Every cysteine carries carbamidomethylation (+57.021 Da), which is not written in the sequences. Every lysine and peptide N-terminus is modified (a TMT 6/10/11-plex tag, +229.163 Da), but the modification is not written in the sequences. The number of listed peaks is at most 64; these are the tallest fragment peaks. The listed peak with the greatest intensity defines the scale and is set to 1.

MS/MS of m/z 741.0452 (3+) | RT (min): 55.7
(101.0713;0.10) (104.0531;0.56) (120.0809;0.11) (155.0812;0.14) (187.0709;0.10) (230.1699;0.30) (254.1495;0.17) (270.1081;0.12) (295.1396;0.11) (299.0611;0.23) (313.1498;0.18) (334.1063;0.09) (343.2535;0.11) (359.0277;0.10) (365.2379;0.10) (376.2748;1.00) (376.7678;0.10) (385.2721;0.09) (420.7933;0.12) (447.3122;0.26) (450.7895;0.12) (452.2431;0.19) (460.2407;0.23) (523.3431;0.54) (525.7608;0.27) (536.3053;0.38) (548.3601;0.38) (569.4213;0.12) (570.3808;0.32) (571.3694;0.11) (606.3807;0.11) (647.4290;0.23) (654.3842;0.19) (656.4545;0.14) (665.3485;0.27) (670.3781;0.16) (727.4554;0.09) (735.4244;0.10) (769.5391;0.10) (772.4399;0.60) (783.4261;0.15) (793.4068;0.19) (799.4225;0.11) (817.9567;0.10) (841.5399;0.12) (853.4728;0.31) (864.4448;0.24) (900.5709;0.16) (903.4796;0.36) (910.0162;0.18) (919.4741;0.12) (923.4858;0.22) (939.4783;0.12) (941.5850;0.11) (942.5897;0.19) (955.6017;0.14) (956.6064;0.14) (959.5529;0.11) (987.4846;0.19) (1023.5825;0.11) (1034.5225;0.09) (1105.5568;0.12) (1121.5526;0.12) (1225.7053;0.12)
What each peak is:
* 104.05 = imm(M)
* 120.08 = imm(F)
* 230.17 = cleaved tag
* 334.11 = int(SDM)
* 343.25 = b1
* 376.27 = y1
* 523.34 = y2
* 570.38 = b4
* 654.38 = y3
* 772.44 = b6
* 783.43 = y4
* 903.48 = b7
* 923.49 = y6-CH4SO
* 987.48 = y6
* 1121.55 = b9
First choice: IAGVSDMM(+15.99)ALGM(+15.99)EMFK - 50%; IAGVSDMM(+15.99)ALGMEM(+15.99)FK - 20%; IAGVSDM(+15.99)MALGM(+15.99)EMFK - 15%; IAGVSDM(+15.99)MALGMEM(+15.99)FK - 10%
The doubt is over which residue is modified.
Organism: Oceanidesulfovibrio marinus
Precursor neutral mass: 2220.114 Da

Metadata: Source species: Oceanidesulfovibrio marinus. Sample conditions: run type: fraction series; strain: CS1; material: cells. Proteolytic enzyme: trypsin. Instrument: Q Exactive Plus (fragmentation by HCD).